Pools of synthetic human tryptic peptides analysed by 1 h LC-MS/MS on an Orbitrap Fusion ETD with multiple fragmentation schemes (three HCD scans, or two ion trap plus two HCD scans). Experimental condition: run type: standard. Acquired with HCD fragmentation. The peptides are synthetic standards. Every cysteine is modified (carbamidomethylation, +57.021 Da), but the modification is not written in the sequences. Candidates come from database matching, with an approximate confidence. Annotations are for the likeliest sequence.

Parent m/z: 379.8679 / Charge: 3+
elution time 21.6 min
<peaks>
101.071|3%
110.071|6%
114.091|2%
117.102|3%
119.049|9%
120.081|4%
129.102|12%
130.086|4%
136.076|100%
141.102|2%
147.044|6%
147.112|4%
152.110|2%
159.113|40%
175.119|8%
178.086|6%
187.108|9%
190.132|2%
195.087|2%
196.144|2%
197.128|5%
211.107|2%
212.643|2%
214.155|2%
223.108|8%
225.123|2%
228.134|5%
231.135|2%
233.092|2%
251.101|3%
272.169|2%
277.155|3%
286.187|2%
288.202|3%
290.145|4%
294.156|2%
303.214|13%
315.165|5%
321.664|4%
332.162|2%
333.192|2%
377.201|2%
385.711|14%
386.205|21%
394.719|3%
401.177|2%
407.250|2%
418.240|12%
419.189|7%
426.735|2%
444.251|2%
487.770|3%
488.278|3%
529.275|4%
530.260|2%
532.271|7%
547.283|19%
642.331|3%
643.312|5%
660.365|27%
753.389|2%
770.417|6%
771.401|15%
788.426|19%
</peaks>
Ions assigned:
y1 +K: 147.112
y2 +R: 303.214
y2^2: 152.110
y3 +D: 418.240
y4 +E: 547.283
y5 +L: 660.365
y6 +Q: 788.426
y6^2: 394.719
y7^2 +V: 444.251
y8^2 +S: 487.770
b2 +YS: 251.101
y1-H2O: 129.102
y1-NH3: 130.086
y2-NH3: 286.187
y4-H2O: 529.275
y4-NH3: 530.260
y6-H2O: 770.417
y6-NH3: 771.401
y6-H2O^2: 385.711
y6-NH3^2: 386.205
b2-H2O: 233.092
b3-H2O: 332.162
a2: 223.108
int. SV-CO: 159.113
int. SV: 187.108
int. VQ: 228.134
int. SVQ: 315.165
int. EDR: 401.177
imm(Q): 101.071
imm(Y): 136.076
Sequence: YSVQLEDRK, very strong
Modifications: none; Formula: C49H80N14O17; Calculated monoisotopic mass: 1136.5826 Da; Precursor error: -0.6 ppm; Intensity explained: 75%; Neutral mass: 1136.582 Da